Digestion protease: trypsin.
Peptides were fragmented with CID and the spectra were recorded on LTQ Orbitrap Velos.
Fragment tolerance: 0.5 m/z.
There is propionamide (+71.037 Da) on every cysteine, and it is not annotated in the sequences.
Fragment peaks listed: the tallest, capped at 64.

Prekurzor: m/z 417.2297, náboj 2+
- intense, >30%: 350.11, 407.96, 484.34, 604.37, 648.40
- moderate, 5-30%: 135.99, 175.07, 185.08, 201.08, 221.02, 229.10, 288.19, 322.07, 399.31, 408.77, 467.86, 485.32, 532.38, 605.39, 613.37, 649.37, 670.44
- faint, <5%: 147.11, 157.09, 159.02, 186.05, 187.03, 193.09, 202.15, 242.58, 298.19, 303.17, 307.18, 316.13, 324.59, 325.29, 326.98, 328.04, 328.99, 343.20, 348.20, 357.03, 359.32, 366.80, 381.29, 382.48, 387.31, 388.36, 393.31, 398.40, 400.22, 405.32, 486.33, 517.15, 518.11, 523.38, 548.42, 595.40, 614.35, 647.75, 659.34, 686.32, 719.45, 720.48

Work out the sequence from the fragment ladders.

At charge 2+, a precursor m/z of 417.2297 gives a neutral mass of 832.445 Da.

y fragments, read from the C-terminus, starting with one water and one proton (19.018):
y1 175.07: +156.05 = R
y2 288.19: +113.12 = L/I
y3 387.31: +99.12 = V
y4 484.34: +97.03 = P
y5 613.37: +129.03 = E
y6 670.44: +57.07 = G
Final y -> MH+: 163.01 = Y

The b series goes from the N-terminus, and its starting value is a proton (1.007):
b2 221.02: +220.01 = maybe G + Y; order not shown
b3 350.11: +129.09 = E
b? 659.34: +309.23 = a stretch of undetermined residues
From the last b ion to the whole peptide (MH+, less water): 156.10 = R

Answer: the peptide is YGEPVLR, with calculated mass 832.444 Da. The ladders do not distinguish L from I.

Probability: 99%
Fragment ions: 157.09: y1-18, 175.07: y1, 193.09: a2, 221.02: b2, 288.19: y2, 322.07: a3, 350.11: b3, 387.31: y3, 407.96: p-18^2+, 484.34: y4, 485.32: y4 iso1, 613.37: y5, 614.35: y5 iso1, 659.34: b6, 670.44: y6